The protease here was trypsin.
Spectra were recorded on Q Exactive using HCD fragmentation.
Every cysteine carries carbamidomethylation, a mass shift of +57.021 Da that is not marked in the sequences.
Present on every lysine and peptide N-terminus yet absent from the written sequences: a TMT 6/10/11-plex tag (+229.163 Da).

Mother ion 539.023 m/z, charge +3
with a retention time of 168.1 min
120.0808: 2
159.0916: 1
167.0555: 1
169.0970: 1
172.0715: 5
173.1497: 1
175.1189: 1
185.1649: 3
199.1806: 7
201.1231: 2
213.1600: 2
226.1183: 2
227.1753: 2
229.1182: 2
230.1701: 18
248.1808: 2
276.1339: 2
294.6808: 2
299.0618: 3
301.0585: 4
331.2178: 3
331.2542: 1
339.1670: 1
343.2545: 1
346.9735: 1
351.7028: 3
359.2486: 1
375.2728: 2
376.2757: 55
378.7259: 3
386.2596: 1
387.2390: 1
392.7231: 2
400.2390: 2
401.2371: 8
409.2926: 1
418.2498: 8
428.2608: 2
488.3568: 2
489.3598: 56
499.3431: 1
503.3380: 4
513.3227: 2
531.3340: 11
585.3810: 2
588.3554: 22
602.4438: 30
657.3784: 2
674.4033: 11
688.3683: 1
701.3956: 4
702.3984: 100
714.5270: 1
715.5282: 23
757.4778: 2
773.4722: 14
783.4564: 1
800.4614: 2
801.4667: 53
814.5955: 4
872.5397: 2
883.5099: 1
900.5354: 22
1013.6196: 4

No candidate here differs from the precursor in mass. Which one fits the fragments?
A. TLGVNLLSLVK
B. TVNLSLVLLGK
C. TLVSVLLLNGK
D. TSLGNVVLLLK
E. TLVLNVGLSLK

Answer: D (TSLGNVVLLLK).

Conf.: very strong
Explained peaks: 172.0715 -> int. GN, 185.1649 -> int. VL-CO, 199.1806 -> int. LL-CO, 201.1231 -> int. SL, 213.1600 -> int. VL, 227.1753 -> int. LL, 230.1701 -> whole tag, 331.2178 -> b1, 359.2486 -> y1-NH3, 376.2757 -> y1, 400.2390 -> b2-H2O, 418.2498 -> b2, 489.3598 -> y2, 503.3380 -> a3, 513.3227 -> b3-H2O, 531.3340 -> b3, 588.3554 -> b4, 602.4438 -> y3, 674.4033 -> a5, 702.3984 -> b5, 715.5282 -> y4, 773.4722 -> a6, 783.4564 -> b6-H2O, 801.4667 -> b6, 814.5955 -> y5, 872.5397 -> a7, 883.5099 -> b7-NH3, 900.5354 -> b7, 1013.6196 -> b8